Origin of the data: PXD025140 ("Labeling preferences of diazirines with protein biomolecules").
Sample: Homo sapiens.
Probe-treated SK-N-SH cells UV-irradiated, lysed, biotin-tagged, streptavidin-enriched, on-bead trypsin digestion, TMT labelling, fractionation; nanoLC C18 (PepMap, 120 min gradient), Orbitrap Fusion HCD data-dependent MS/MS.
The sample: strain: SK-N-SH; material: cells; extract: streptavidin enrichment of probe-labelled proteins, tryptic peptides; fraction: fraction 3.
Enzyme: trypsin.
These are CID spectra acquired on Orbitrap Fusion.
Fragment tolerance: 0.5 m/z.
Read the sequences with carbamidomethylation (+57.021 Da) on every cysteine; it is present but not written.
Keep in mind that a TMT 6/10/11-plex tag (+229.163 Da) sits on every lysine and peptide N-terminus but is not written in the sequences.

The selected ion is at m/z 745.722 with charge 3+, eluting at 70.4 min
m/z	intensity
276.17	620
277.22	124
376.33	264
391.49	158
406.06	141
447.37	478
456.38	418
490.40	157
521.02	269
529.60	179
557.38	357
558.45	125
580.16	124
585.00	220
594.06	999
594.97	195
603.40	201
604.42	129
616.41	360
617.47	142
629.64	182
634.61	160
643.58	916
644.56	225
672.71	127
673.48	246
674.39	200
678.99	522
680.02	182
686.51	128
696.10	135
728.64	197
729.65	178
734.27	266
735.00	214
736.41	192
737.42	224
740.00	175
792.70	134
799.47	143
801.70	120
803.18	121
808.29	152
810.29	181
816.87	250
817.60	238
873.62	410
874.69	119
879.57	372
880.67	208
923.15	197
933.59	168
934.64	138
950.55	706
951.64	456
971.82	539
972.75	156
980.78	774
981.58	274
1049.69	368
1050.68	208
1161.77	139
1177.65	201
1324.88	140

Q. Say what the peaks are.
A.
y2 276.17
y4 490.40
y5 603.40
y7 879.57
y8 950.55
y9 1049.69
y10 1177.65
y11 1324.88
b4 616.41
b5 673.48
b6 2+ 406.06
b7 2+ 456.38
b9 2+ 594.06
b10 2+ 643.58
b11 2+ 678.99
b13 2+ 816.87
b14 2+ 873.62
b15 2+ 923.15
b16 2+ 980.78
y8-NH3 933.59
b9-H2O 2+ 585.00
b10-H2O 2+ 634.61
b16-H2O 2+ 971.82
precursor-H2O 3+ 740.00
b4 isotope 617.47
y7 isotope 880.67
y8 isotope 951.64
y9 isotope 1050.68

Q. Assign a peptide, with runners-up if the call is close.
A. GLSEGHTFQVAEFIVDTR
Estimated probability: 0.99

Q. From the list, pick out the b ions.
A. b4, b5, b6, b7, b9, b10, b11, b13, b14, b15 and b16.